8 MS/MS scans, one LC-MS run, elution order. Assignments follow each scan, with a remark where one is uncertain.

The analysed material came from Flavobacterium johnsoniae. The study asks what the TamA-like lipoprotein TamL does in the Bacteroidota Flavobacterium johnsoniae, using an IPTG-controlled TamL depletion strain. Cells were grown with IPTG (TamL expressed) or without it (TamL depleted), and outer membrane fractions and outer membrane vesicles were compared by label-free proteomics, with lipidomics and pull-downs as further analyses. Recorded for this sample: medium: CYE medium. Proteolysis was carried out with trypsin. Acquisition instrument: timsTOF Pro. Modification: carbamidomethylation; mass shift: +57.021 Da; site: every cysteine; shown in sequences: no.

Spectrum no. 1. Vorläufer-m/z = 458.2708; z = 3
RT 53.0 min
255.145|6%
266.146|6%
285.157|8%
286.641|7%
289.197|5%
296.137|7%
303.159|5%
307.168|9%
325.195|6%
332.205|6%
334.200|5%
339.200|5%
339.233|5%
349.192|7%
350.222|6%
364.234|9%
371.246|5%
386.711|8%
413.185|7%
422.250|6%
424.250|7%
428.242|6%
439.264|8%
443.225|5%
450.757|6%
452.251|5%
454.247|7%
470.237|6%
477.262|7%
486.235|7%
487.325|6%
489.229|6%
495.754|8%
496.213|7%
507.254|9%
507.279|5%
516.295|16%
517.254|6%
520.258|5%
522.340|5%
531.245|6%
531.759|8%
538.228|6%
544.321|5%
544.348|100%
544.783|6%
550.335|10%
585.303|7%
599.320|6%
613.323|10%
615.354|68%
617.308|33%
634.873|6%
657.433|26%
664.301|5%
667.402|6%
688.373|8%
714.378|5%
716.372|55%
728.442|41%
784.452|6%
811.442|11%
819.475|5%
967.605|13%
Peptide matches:
* NYKPNVIGLNLK	90%
Modifications: none
Precursor mass error: +2.3 ppm
Measured neutral mass: 1371.791 Da
Fragment annotation:
255.145|6% (n/a)
266.146|6% (n/a)
285.157|8% (int. GLN)
286.641|7% (n/a)
289.197|5% (n/a)
296.137|7% (n/a)
303.159|5% (n/a)
307.168|9% (n/a)
325.195|6% (n/a)
332.205|6% (n/a)
334.200|5% (n/a)
339.200|5% (n/a)
339.233|5% (n/a)
349.192|7% (n/a)
350.222|6% (n/a)
364.234|9% (n/a)
371.246|5% (n/a)
386.711|8% (n/a)
413.185|7% (n/a)
422.250|6% (n/a)
424.250|7% (n/a)
428.242|6% (n/a)
439.264|8% (n/a)
443.225|5% (n/a)
450.757|6% (n/a)
452.251|5% (n/a)
454.247|7% (n/a)
470.237|6% (n/a)
477.262|7% (n/a)
486.235|7% (b4-NH3)
487.325|6% (y4)
489.229|6% (n/a)
495.754|8% (n/a)
496.213|7% (n/a)
507.254|9% (n/a)
507.279|5% (n/a)
516.295|16% (n/a)
517.254|6% (n/a)
520.258|5% (n/a)
522.340|5% (n/a)
531.245|6% (n/a)
531.759|8% (n/a)
538.228|6% (n/a)
544.321|5% (n/a)
544.348|100% (y5)
544.783|6% (n/a)
550.335|10% (n/a)
585.303|7% (n/a)
599.320|6% (n/a)
613.323|10% (n/a)
615.354|68% (n/a)
617.308|33% (b5)
634.873|6% (n/a)
657.433|26% (y6)
664.301|5% (n/a)
667.402|6% (n/a)
688.373|8% (n/a)
714.378|5% (n/a)
716.372|55% (b6)
728.442|41% (n/a)
784.452|6% (n/a)
811.442|11% (b7-H2O)
819.475|5% (n/a)
967.605|13% (y9)

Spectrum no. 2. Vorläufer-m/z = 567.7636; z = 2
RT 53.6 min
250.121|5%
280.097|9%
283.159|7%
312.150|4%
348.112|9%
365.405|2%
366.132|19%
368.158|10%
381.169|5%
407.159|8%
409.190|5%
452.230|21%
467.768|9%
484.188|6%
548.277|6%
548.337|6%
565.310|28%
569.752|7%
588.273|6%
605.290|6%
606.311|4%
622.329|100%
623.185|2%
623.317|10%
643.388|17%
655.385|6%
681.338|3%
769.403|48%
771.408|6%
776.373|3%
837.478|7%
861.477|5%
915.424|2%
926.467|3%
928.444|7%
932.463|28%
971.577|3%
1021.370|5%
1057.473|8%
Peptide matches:
* SDYFGLYNR	99%
Modifications: none
Precursor mass error: -1.3 ppm
Measured neutral mass: 1133.513 Da
Fragment annotation:
250.121|5% (n/a)
280.097|9% (n/a)
283.159|7% (y4 2+)
312.150|4% (n/a)
348.112|9% (b3-H2O)
365.405|2% (n/a)
366.132|19% (b3)
368.158|10% (int. YFG)
381.169|5% (n/a)
407.159|8% (n/a)
409.190|5% (n/a)
452.230|21% (y3)
467.768|9% (n/a)
484.188|6% (n/a)
548.277|6% (y4-NH3)
548.337|6% (n/a)
565.310|28% (y4)
569.752|7% (n/a)
588.273|6% (n/a)
605.290|6% (n/a)
606.311|4% (n/a)
622.329|100% (y5)
623.185|2% (n/a)
623.317|10% (n/a)
643.388|17% (n/a)
655.385|6% (n/a)
681.338|3% (n/a)
769.403|48% (y6)
771.408|6% (n/a)
776.373|3% (n/a)
837.478|7% (n/a)
861.477|5% (n/a)
915.424|2% (y7-NH3)
926.467|3% (n/a)
928.444|7% (n/a)
932.463|28% (y7)
971.577|3% (n/a)
1021.370|5% (n/a)
1057.473|8% (n/a)

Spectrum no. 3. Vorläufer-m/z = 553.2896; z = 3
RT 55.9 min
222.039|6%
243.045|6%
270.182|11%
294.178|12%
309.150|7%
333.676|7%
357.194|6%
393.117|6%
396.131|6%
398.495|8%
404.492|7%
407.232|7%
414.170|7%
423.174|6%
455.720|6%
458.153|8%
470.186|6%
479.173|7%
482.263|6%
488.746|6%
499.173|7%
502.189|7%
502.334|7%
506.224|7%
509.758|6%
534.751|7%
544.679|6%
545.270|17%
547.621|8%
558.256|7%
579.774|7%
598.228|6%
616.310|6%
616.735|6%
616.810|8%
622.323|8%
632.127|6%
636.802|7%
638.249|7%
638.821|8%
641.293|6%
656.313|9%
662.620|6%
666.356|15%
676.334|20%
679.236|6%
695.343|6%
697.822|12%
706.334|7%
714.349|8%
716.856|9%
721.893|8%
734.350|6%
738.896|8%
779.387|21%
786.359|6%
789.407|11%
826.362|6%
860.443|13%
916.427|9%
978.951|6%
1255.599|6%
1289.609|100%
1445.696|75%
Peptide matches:
* VIGVGGGGSNAINHMFK	90%
Modifications: none
Precursor mass error: +3.8 ppm
Measured neutral mass: 1656.847 Da
Fragment annotation:
222.039|6% (n/a)
243.045|6% (n/a)
270.182|11% (b3)
294.178|12% (y2)
309.150|7% (n/a)
333.676|7% (n/a)
357.194|6% (n/a)
393.117|6% (n/a)
396.131|6% (n/a)
398.495|8% (n/a)
404.492|7% (n/a)
407.232|7% (n/a)
414.170|7% (n/a)
423.174|6% (n/a)
455.720|6% (n/a)
458.153|8% (n/a)
470.186|6% (n/a)
479.173|7% (n/a)
482.263|6% (n/a)
488.746|6% (n/a)
499.173|7% (n/a)
502.189|7% (n/a)
502.334|7% (n/a)
506.224|7% (n/a)
509.758|6% (n/a)
534.751|7% (n/a)
544.679|6% (n/a)
545.270|17% (n/a)
547.621|8% (n/a)
558.256|7% (n/a)
579.774|7% (y11-NH3 2+)
598.228|6% (n/a)
616.310|6% (n/a)
616.735|6% (n/a)
616.810|8% (n/a)
622.323|8% (n/a)
632.127|6% (n/a)
636.802|7% (y13-NH3 2+)
638.249|7% (n/a)
638.821|8% (n/a)
641.293|6% (n/a)
656.313|9% (n/a)
662.620|6% (n/a)
666.356|15% (b9-H2O)
676.334|20% (n/a)
679.236|6% (n/a)
695.343|6% (n/a)
697.822|12% (n/a)
706.334|7% (n/a)
714.349|8% (y15-H2O 2+)
716.856|9% (n/a)
721.893|8% (n/a)
734.350|6% (n/a)
738.896|8% (n/a)
779.387|21% (n/a)
786.359|6% (n/a)
789.407|11% (y6)
826.362|6% (n/a)
860.443|13% (y7)
916.427|9% (n/a)
978.951|6% (n/a)
1255.599|6% (n/a)
1289.609|100% (y13)
1445.696|75% (y15)

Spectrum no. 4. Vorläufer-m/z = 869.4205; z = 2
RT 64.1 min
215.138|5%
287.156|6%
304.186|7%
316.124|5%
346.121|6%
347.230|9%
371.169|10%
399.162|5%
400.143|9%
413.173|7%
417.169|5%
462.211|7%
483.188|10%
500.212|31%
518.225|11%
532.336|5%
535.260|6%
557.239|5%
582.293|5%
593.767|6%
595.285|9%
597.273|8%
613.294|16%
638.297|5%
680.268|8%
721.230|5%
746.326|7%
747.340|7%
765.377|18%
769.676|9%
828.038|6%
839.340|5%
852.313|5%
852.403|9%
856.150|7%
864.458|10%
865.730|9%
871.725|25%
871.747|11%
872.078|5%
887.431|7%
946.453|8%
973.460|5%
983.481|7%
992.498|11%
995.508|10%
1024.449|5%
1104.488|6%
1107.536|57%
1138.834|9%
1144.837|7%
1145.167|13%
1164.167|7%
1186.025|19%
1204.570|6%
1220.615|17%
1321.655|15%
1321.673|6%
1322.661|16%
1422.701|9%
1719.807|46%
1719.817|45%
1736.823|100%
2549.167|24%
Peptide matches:
* SNNTTIDQVESMALSK	99%
Modifications: none
Precursor mass error: +0.8 ppm
Measured neutral mass: 1736.826 Da
Fragment annotation:
215.138|5% (n/a)
287.156|6% (n/a)
304.186|7% (n/a)
316.124|5% (b3)
346.121|6% (n/a)
347.230|9% (y3)
371.169|10% (n/a)
399.162|5% (b4-H2O)
400.143|9% (b4-NH3)
413.173|7% (n/a)
417.169|5% (b4)
462.211|7% (n/a)
483.188|10% (n/a)
500.212|31% (b5-H2O)
518.225|11% (b5)
532.336|5% (n/a)
535.260|6% (n/a)
557.239|5% (n/a)
582.293|5% (n/a)
593.767|6% (n/a)
595.285|9% (n/a)
597.273|8% (n/a)
613.294|16% (b6-H2O)
638.297|5% (n/a)
680.268|8% (n/a)
721.230|5% (n/a)
746.326|7% (b7)
747.340|7% (n/a)
765.377|18% (y7)
769.676|9% (n/a)
828.038|6% (n/a)
839.340|5% (n/a)
852.313|5% (n/a)
852.403|9% (n/a)
856.150|7% (n/a)
864.458|10% (y8)
865.730|9% (n/a)
871.725|25% (n/a)
871.747|11% (n/a)
872.078|5% (n/a)
887.431|7% (n/a)
946.453|8% (n/a)
973.460|5% (b9)
983.481|7% (n/a)
992.498|11% (y9)
995.508|10% (n/a)
1024.449|5% (n/a)
1104.488|6% (n/a)
1107.536|57% (y10)
1138.834|9% (n/a)
1144.837|7% (n/a)
1145.167|13% (n/a)
1164.167|7% (n/a)
1186.025|19% (n/a)
1204.570|6% (n/a)
1220.615|17% (y11)
1321.655|15% (n/a)
1321.673|6% (y12)
1322.661|16% (n/a)
1422.701|9% (y13)
1719.807|46% (n/a)
1719.817|45% (n/a)
1736.823|100% (n/a)
2549.167|24% (n/a)

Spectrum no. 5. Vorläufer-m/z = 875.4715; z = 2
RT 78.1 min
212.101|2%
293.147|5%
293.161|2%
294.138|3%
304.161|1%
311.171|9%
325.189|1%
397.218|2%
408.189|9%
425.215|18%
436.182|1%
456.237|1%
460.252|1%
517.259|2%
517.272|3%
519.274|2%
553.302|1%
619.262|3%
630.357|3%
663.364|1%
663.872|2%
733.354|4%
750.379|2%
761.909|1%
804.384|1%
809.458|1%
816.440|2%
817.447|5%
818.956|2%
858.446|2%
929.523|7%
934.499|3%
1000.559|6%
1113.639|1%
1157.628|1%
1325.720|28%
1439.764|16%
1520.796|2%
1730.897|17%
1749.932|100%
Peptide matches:
* NPVNPDLALWLGGVER	99%
Modifications: none
Precursor mass error: +4.3 ppm
Measured neutral mass: 1748.928 Da
Fragment annotation:
212.101|2% (b2)
293.147|5% (n/a)
293.161|2% (b3-H2O)
294.138|3% (n/a)
304.161|1% (y2)
311.171|9% (b3)
325.189|1% (n/a)
397.218|2% (a4)
408.189|9% (b4-NH3)
425.215|18% (b4)
436.182|1% (n/a)
456.237|1% (n/a)
460.252|1% (y4)
517.259|2% (n/a)
517.272|3% (y5)
519.274|2% (n/a)
553.302|1% (n/a)
619.262|3% (n/a)
630.357|3% (y6)
663.364|1% (y12 2+)
663.872|2% (y12 2+ M+1)
733.354|4% (b7-NH3)
750.379|2% (b7)
761.909|1% (n/a)
804.384|1% (b8-NH3)
809.458|1% (n/a)
816.440|2% (y7)
817.447|5% (n/a)
818.956|2% (n/a)
858.446|2% (n/a)
929.523|7% (y8)
934.499|3% (b9)
1000.559|6% (y9)
1113.639|1% (y10)
1157.628|1% (n/a)
1325.720|28% (y12)
1439.764|16% (y13)
1520.796|2% (n/a)
1730.897|17% (n/a)
1749.932|100% (precursor)

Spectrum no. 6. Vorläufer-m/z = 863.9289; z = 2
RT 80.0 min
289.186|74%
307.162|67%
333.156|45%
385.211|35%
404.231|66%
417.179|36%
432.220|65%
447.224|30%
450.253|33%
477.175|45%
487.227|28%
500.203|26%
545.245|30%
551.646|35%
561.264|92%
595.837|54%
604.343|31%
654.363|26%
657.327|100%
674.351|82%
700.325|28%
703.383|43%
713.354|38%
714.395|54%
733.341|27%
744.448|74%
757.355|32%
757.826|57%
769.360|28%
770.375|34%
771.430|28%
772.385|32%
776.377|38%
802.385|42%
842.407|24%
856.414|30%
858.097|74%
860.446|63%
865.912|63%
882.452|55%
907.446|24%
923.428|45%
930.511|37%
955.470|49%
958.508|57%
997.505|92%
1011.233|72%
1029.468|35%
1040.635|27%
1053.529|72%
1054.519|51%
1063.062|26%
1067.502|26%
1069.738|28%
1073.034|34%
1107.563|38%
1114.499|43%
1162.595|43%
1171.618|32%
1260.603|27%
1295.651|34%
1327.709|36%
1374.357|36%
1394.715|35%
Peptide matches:
* NAFVEIGNLMTSFQR	99%
Modifications: none
Precursor mass error: -4.4 ppm
Measured neutral mass: 1725.843 Da
Fragment annotation:
289.186|74% (n/a)
307.162|67% (n/a)
333.156|45% (b3)
385.211|35% (n/a)
404.231|66% (a4)
417.179|36% (n/a)
432.220|65% (b4)
447.224|30% (int. AFVE)
450.253|33% (y3)
477.175|45% (n/a)
487.227|28% (n/a)
500.203|26% (n/a)
545.245|30% (n/a)
551.646|35% (n/a)
561.264|92% (b5)
595.837|54% (n/a)
604.343|31% (n/a)
654.363|26% (n/a)
657.327|100% (b6-NH3)
674.351|82% (b6)
700.325|28% (n/a)
703.383|43% (n/a)
713.354|38% (b7-H2O)
714.395|54% (n/a)
733.341|27% (n/a)
744.448|74% (n/a)
757.355|32% (n/a)
757.826|57% (n/a)
769.360|28% (y6)
770.375|34% (n/a)
771.430|28% (n/a)
772.385|32% (n/a)
776.377|38% (n/a)
802.385|42% (n/a)
842.407|24% (n/a)
856.414|30% (n/a)
858.097|74% (n/a)
860.446|63% (n/a)
865.912|63% (n/a)
882.452|55% (y7)
907.446|24% (n/a)
923.428|45% (n/a)
930.511|37% (a9)
955.470|49% (n/a)
958.508|57% (b9)
997.505|92% (n/a)
1011.233|72% (n/a)
1029.468|35% (n/a)
1040.635|27% (n/a)
1053.529|72% (y9)
1054.519|51% (n/a)
1063.062|26% (n/a)
1067.502|26% (n/a)
1069.738|28% (n/a)
1073.034|34% (n/a)
1107.563|38% (n/a)
1114.499|43% (n/a)
1162.595|43% (n/a)
1171.618|32% (n/a)
1260.603|27% (b12-NH3)
1295.651|34% (y11)
1327.709|36% (n/a)
1374.357|36% (n/a)
1394.715|35% (y12)

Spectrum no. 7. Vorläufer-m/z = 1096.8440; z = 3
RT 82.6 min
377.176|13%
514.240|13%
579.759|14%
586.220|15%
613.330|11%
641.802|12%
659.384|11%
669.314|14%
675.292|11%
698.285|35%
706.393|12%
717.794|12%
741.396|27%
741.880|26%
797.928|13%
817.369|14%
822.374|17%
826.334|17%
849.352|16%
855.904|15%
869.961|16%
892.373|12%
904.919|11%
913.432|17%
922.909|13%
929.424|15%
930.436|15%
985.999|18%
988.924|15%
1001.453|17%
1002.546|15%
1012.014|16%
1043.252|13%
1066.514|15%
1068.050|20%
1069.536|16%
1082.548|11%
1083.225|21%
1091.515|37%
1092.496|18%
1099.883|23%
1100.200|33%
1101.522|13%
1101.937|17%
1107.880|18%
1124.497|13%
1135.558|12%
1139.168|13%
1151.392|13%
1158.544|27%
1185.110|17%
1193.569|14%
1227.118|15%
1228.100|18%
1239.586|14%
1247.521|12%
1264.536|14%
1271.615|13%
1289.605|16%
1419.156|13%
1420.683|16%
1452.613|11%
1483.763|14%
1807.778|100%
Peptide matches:
* LSDNNSGGM[+15.9949]GAMIMGGANLPLITQNFNTMFR	45%
* LSDNNSGGMGAM[+15.9949]IMGGANLPLITQNFNTMFR	40%
* something else	15%
Measured neutral mass: 3287.510 Da
Fragment annotation for the first candidate:
377.176|13% (n/a)
514.240|13% (n/a)
579.759|14% (n/a)
586.220|15% (n/a)
613.330|11% (n/a)
641.802|12% (n/a)
659.384|11% (n/a)
669.314|14% (n/a)
675.292|11% (n/a)
698.285|35% (n/a)
706.393|12% (n/a)
717.794|12% (n/a)
741.396|27% (y12 2+)
741.880|26% (n/a)
797.928|13% (y13 2+)
817.369|14% (n/a)
822.374|17% (n/a)
826.334|17% (n/a)
849.352|16% (n/a)
855.904|15% (n/a)
869.961|16% (n/a)
892.373|12% (n/a)
904.919|11% (n/a)
913.432|17% (n/a)
922.909|13% (n/a)
929.424|15% (y7)
930.436|15% (n/a)
985.999|18% (n/a)
988.924|15% (n/a)
1001.453|17% (n/a)
1002.546|15% (n/a)
1012.014|16% (n/a)
1043.252|13% (n/a)
1066.514|15% (n/a)
1068.050|20% (n/a)
1069.536|16% (y19 2+)
1082.548|11% (n/a)
1083.225|21% (n/a)
1091.515|37% (n/a)
1092.496|18% (n/a)
1099.883|23% (n/a)
1100.200|33% (n/a)
1101.522|13% (n/a)
1101.937|17% (n/a)
1107.880|18% (n/a)
1124.497|13% (n/a)
1135.558|12% (n/a)
1139.168|13% (n/a)
1151.392|13% (n/a)
1158.544|27% (y9)
1185.110|17% (n/a)
1193.569|14% (n/a)
1227.118|15% (n/a)
1228.100|18% (n/a)
1239.586|14% (n/a)
1247.521|12% (b13-NH3)
1264.536|14% (b13)
1271.615|13% (y10)
1289.605|16% (n/a)
1419.156|13% (n/a)
1420.683|16% (n/a)
1452.613|11% (b15)
1483.763|14% (n/a)
1807.778|100% (b19)

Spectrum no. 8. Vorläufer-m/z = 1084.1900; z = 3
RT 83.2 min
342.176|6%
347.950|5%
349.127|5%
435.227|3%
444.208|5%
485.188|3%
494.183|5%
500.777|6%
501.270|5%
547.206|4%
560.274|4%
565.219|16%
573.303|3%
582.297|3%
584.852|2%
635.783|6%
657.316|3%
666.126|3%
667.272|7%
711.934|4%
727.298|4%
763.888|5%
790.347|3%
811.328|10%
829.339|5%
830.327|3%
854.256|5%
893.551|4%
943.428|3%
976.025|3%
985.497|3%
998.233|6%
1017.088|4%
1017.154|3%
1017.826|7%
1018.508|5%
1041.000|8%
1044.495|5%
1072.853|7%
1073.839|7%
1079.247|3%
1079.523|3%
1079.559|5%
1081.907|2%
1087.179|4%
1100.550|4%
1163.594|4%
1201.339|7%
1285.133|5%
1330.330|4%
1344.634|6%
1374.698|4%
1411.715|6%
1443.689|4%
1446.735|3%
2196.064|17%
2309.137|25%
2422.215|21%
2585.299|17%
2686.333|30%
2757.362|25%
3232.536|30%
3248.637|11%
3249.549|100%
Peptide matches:
* DSYQATYILDNVINNFTDYPDVVDEAKK	90%
Modifications: none
Precursor mass error: +3.9 ppm
Measured neutral mass: 3249.548 Da
Fragment annotation:
342.176|6% (int. INN)
347.950|5% (n/a)
349.127|5% (n/a)
435.227|3% (n/a)
444.208|5% (int. DEAK)
485.188|3% (n/a)
494.183|5% (b4)
500.777|6% (y9 2+)
501.270|5% (n/a)
547.206|4% (b5-H2O)
560.274|4% (n/a)
565.219|16% (b5)
573.303|3% (y10-H2O 2+)
582.297|3% (y10 2+)
584.852|2% (n/a)
635.783|6% (n/a)
657.316|3% (n/a)
666.126|3% (n/a)
667.272|7% (n/a)
711.934|4% (n/a)
727.298|4% (n/a)
763.888|5% (n/a)
790.347|3% (n/a)
811.328|10% (b7-H2O)
829.339|5% (b7)
830.327|3% (n/a)
854.256|5% (n/a)
893.551|4% (n/a)
943.428|3% (n/a)
976.025|3% (n/a)
985.497|3% (n/a)
998.233|6% (n/a)
1017.088|4% (n/a)
1017.154|3% (n/a)
1017.826|7% (n/a)
1018.508|5% (n/a)
1041.000|8% (y18 2+)
1044.495|5% (n/a)
1072.853|7% (n/a)
1073.839|7% (n/a)
1079.247|3% (n/a)
1079.523|3% (n/a)
1079.559|5% (n/a)
1081.907|2% (n/a)
1087.179|4% (n/a)
1100.550|4% (n/a)
1163.594|4% (y10)
1201.339|7% (n/a)
1285.133|5% (n/a)
1330.330|4% (n/a)
1344.634|6% (n/a)
1374.698|4% (n/a)
1411.715|6% (n/a)
1443.689|4% (n/a)
1446.735|3% (n/a)
2196.064|17% (y19)
2309.137|25% (y20)
2422.215|21% (y21)
2585.299|17% (y22)
2686.333|30% (y23)
2757.362|25% (y24)
3232.536|30% (n/a)
3248.637|11% (n/a)
3249.549|100% (n/a)